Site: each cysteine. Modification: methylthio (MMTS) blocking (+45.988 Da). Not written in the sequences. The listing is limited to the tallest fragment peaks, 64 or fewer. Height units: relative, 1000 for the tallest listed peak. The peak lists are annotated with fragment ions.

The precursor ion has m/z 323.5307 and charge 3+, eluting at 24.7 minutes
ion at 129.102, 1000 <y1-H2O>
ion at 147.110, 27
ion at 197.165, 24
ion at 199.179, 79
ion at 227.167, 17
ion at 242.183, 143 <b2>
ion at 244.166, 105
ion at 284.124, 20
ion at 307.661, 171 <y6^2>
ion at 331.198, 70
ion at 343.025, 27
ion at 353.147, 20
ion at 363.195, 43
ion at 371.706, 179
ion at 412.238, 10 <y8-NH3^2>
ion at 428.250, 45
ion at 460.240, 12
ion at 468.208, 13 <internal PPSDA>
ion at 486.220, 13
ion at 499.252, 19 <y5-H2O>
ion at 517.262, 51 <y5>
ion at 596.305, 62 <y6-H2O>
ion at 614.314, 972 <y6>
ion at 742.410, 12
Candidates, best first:
#1 KIIPPSDAK - 90%
Chemical formula: C44H77N11O13 | Theoretical neutral mass: 967.5702 Da | Share of listed intensity explained: 78% | Backbone bonds with an ion: 3 of 8 | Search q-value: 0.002 | Precursor neutral mass: 967.570 Da

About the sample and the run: Protein cleavage by trypsin. The instrument in this experiment was LTQ Orbitrap Elite.